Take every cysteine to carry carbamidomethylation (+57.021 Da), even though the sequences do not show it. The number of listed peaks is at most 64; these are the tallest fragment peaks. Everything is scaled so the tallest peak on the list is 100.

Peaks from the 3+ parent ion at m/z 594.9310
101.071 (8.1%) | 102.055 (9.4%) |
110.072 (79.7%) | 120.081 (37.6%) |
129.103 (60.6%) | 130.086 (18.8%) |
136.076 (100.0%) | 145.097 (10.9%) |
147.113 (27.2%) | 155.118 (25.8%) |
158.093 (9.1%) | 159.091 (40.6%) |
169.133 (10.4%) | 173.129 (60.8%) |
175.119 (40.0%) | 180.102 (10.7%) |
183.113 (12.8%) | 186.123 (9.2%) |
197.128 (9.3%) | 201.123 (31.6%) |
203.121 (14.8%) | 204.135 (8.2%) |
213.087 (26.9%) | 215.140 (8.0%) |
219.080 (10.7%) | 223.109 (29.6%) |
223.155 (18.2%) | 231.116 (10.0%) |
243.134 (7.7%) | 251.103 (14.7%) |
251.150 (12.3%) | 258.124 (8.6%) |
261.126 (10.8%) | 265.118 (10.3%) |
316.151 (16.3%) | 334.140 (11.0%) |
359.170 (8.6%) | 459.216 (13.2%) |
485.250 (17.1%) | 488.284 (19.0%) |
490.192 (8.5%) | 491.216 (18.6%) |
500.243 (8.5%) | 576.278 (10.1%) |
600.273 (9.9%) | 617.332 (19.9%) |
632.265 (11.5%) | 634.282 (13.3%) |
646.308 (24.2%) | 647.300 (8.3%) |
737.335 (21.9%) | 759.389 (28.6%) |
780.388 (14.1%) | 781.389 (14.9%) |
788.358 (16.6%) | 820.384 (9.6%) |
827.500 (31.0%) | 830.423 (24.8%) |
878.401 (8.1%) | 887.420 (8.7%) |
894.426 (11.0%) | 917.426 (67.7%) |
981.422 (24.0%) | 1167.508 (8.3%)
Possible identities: {"ISSYTSYPM[+15.9949]HDFYR": 0.90}
PTMs: oxidation on M9
Error: -0.4 ppm
Share of listed intensity explained: 42%
Cleavages seen: 6 of 13
Protein: F-box only protein 11 (FBXO11, Q86XK2)
Protein positions: 839-852
Taxon: Homo sapiens
Precursor neutral mass: 1781.771 Da
Residues the ladder does not order: I1-S2, S3-Y7, P8-M9, F12-Y13
Peak identities:
101.071 (8.1%) "n/a" | 102.055 (9.4%) "n/a" |
110.072 (79.7%) "Imm-H" | 120.081 (37.6%) "Imm-F" |
129.103 (60.6%) "n/a" | 130.086 (18.8%) "n/a" |
136.076 (100.0%) "Imm-Y" | 145.097 (10.9%) "n/a" |
147.113 (27.2%) "n/a" | 155.118 (25.8%) "n/a" |
158.093 (9.1%) "y1-NH3" | 159.091 (40.6%) "n/a" |
169.133 (10.4%) "n/a" | 173.129 (60.8%) "a2" |
175.119 (40.0%) "y1" | 180.102 (10.7%) "n/a" |
183.113 (12.8%) "b2-H2O" | 186.123 (9.2%) "n/a" |
197.128 (9.3%) "n/a" | 201.123 (31.6%) "b2" |
203.121 (14.8%) "n/a" | 204.135 (8.2%) "n/a" |
213.087 (26.9%) "n/a" | 215.140 (8.0%) "n/a" |
219.080 (10.7%) "n/a" | 223.109 (29.6%) "n/a" |
223.155 (18.2%) "n/a" | 231.116 (10.0%) "n/a" |
243.134 (7.7%) "n/a" | 251.103 (14.7%) "n/a" |
251.150 (12.3%) "n/a" | 258.124 (8.6%) "n/a" |
261.126 (10.8%) "n/a" | 265.118 (10.3%) "n/a" |
316.151 (16.3%) "n/a" | 334.140 (11.0%) "n/a" |
359.170 (8.6%) "n/a" | 459.216 (13.2%) "y7-CH4SO^2+" |
485.250 (17.1%) "y3" | 488.284 (19.0%) "n/a" |
490.192 (8.5%) "n/a" | 491.216 (18.6%) "y7^2+" |
500.243 (8.5%) "n/a" | 576.278 (10.1%) "n/a" |
600.273 (9.9%) "y4" | 617.332 (19.9%) "n/a" |
632.265 (11.5%) "n/a" | 634.282 (13.3%) "n/a" |
646.308 (24.2%) "n/a" | 647.300 (8.3%) "n/a" |
737.335 (21.9%) "y5" | 759.389 (28.6%) "n/a" |
780.388 (14.1%) "n/a" | 781.389 (14.9%) "n/a" |
788.358 (16.6%) "n/a" | 820.384 (9.6%) "n/a" |
827.500 (31.0%) "n/a" | 830.423 (24.8%) "n/a" |
878.401 (8.1%) "n/a" | 887.420 (8.7%) "n/a" |
894.426 (11.0%) "n/a" | 917.426 (67.7%) "y7-CH4SO" |
981.422 (24.0%) "y7" | 1167.508 (8.3%) "n/a"
Probable second peptide in the scan: KM[+15.9949]NVSPDVNYEELAR (3+), giving y4 488.28, b5 576.28, y6 780.39, b7 788.36, y7 894.43

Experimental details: Sample origin: Homo sapiens. VCaP cells lysed in 5% SDS, trypsin digestion (S-trap), high-pH reverse phase fractionation into 6 fractions, 2 h nanoLC-MS/MS on Q Exactive Plus, label-free quantification with MaxQuant. The sample: strain: VCaP; material: prostate cancer cell line. Digestion: trypsin. Fragment spectra were generated by HCD and measured on Q Exactive Plus.